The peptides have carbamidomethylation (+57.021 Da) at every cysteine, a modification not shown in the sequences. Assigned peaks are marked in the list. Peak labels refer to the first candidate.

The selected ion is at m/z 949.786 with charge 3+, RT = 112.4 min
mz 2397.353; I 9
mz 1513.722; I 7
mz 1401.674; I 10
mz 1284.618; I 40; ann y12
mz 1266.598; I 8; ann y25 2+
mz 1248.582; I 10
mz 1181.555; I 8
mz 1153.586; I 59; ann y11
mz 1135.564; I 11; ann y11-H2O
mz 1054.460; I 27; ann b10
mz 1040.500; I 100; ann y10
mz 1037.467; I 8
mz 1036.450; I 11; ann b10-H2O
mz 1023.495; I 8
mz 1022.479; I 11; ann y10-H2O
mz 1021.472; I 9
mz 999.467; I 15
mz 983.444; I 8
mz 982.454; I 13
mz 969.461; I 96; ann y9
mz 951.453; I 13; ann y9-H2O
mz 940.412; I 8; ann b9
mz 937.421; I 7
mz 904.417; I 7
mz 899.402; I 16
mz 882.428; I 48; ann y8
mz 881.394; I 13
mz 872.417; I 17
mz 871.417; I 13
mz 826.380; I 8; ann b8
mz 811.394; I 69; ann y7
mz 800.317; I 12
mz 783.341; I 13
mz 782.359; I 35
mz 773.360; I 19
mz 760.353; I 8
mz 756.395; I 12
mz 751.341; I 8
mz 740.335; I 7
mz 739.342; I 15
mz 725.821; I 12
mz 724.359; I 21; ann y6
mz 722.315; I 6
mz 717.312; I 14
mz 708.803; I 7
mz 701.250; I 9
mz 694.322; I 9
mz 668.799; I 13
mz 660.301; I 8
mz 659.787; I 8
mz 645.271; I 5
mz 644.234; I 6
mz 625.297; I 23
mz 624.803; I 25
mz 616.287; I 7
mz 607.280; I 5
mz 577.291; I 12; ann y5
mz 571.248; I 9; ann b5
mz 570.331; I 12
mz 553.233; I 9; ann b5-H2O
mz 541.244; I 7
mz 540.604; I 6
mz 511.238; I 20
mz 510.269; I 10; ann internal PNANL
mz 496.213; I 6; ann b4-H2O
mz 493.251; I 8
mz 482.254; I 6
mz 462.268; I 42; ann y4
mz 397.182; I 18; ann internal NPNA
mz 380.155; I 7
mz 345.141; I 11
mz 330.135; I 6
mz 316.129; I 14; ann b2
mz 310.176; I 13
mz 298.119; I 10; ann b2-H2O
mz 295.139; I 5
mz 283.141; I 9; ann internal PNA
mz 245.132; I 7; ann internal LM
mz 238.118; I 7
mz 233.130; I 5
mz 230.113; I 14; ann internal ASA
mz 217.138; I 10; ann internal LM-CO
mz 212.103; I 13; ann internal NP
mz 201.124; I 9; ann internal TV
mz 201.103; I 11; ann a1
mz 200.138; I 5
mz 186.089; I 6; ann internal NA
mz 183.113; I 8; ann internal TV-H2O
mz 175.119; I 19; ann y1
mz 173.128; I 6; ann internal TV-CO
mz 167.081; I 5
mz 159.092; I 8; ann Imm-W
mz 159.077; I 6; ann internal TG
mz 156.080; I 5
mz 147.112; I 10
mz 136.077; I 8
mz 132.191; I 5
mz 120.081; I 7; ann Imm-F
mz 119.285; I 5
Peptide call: (ac)-WSPTGPGTNNPNANLMLASASFDSTVR (0.80)
Precursor neutral mass: 2846.336 Da

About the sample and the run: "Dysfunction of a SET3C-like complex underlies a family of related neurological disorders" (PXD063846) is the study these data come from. The sample comes from Mus musculus. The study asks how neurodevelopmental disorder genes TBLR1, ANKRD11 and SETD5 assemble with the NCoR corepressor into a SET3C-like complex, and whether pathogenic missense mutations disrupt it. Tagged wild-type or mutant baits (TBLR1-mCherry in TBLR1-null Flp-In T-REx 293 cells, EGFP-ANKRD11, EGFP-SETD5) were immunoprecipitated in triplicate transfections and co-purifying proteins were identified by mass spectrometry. Sample conditions: strain: Flp-In T-REx 293; material: cells; genotype: TBLR1 knockout; treatment: bait: wild-type TBLR1-mCherry. The proteins underwent trypsin digestion. The fragmentation method was HCD.